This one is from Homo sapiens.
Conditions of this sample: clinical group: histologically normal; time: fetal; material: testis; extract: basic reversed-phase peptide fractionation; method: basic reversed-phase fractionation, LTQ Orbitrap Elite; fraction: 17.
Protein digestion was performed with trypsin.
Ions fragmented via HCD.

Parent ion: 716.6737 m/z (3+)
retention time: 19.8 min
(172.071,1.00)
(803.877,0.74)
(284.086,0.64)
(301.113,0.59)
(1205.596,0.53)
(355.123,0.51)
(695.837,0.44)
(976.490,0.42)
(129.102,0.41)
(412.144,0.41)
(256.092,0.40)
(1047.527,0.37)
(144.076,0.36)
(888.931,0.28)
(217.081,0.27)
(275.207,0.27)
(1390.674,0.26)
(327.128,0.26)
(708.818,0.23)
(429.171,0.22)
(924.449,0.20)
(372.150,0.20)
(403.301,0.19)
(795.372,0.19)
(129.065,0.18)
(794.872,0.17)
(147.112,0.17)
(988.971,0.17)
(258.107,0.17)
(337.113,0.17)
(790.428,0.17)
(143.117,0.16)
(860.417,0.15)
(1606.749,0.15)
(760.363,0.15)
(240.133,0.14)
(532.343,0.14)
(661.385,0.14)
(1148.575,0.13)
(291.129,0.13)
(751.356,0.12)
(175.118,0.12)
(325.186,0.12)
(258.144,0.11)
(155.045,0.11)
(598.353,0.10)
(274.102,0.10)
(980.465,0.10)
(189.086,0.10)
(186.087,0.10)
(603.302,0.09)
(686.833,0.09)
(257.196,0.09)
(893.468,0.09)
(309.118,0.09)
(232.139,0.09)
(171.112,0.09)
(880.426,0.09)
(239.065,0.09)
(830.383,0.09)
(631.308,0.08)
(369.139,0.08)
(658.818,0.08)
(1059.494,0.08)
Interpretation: [Carbamyl]-QEAGISEGQGTAGEEEEKKK (confidence 99%)
Modified residues: carbamylation on the N-terminus | Molecular formula: C86H142N26O38 | Calculated monoisotopic mass: 2146.9978 Da | Mass error: +0.7 ppm | Backbone bonds with an ion: 17 of 19 | Protein: Density-regulated protein (DENR, O43583) | Protein positions: 76-95 | Taxon: Homo sapiens | Order not fixed by the main ion series: G8-Q9, G13-E14
Fragment assignments: 129.065 (internal-AG), 129.102 (y1-H2O+), 143.117 (internal-GI-CO), 144.076 (a1+), 147.112 (y1+), 171.112 (internal-GI), 172.071 (b1+), 186.087 (internal-GQ), 189.086 (internal-SE-CO), 217.081 (internal-SE), 240.133 (internal-EK-H2O), 256.092 (internal-SEG-H2O), 257.196 (y2-H2O+), 258.107 (internal-EAG), 258.144 (internal-EK), 274.102 (internal-SEG), 275.207 (y2+), 284.086 (b2-NH3+), 301.113 (b2+), 355.123 (b3-NH3+), 372.150 (b3+), 403.301 (y3+), 412.144 (b4-NH3+), 429.171 (b4+), 532.343 (y4+), 603.302 (y11++), 658.818 (y12-NH3++), 661.385 (y5+), 686.833 (y13-H2O++), 695.837 (y13++), 751.356 (y14-H2O++), 760.363 (y14++), 790.428 (y6+), 794.872 (y15-H2O++), 795.372 (y15-NH3++), 803.877 (y15++), 860.417 (y16++), 888.931 (y17++), 924.449 (y18++), 976.490 (y8+), 980.465 (y19-NH3++), 988.971 (y19++), 1047.527 (y9+), 1148.575 (y10+), 1205.596 (y11+), 1390.674 (y13+), 1606.749 (y15+)